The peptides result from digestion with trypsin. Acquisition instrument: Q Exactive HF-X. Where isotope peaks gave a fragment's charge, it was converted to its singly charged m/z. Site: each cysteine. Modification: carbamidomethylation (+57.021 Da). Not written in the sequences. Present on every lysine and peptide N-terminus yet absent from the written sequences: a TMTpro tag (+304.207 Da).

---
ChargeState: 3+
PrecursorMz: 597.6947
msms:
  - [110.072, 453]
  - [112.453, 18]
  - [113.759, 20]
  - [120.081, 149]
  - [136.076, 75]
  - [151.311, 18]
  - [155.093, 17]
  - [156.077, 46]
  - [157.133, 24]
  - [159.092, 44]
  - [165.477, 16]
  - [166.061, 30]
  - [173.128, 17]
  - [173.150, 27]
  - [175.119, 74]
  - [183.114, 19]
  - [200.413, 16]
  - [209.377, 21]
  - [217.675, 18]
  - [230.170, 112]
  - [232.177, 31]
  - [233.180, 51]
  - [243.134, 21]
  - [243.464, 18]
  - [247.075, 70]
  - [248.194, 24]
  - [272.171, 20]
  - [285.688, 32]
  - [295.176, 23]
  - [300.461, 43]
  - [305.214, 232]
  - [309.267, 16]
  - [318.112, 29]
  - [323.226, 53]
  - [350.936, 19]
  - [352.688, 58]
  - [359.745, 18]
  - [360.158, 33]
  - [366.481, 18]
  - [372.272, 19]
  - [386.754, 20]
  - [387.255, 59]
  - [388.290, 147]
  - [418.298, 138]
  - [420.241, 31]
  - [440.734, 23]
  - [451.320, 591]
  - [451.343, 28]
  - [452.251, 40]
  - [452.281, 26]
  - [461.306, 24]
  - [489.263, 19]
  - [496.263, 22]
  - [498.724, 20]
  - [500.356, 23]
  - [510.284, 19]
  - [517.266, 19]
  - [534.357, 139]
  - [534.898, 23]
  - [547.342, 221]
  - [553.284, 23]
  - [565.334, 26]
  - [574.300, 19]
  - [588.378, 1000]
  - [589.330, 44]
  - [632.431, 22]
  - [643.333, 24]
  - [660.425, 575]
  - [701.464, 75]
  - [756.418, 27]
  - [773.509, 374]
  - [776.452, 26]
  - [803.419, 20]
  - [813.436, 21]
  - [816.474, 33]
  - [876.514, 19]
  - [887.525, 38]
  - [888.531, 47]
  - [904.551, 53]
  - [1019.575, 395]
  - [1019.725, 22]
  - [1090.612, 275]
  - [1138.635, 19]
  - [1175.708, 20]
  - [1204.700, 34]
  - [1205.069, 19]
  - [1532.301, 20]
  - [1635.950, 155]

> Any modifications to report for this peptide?
No.

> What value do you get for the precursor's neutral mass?
A neutral mass of 1790.062 Da follows from (m/z − 1.00728) × 3.

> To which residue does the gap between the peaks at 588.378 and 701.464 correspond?
Gap of 113.086 observed, consistent with residue mass 113.084 for leucine or isoleucine (L/I).

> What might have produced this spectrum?
IELIMDAIHK (0.99)

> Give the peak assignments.
y1 451.320
y2 588.378
y3 701.464
y4^2+ 386.754
y5 887.525
b1 418.298
b2 547.342
b3 660.425
b4 773.509
b5 904.551
b6 1019.575
b7 1090.612
a3 632.431
internal-EL 243.134
internal-MD 247.075
internal-MDA 318.112
internal-IMD 360.158
imm(H) 110.072
whole tag 305.214

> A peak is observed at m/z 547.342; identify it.
Ion: b2. m/z: 547.342. Corresponds to the first 2 residues (IE), charge 1+.

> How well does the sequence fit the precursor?
The calculated m/z comes out at 597.6947, for an error of +0.1 ppm.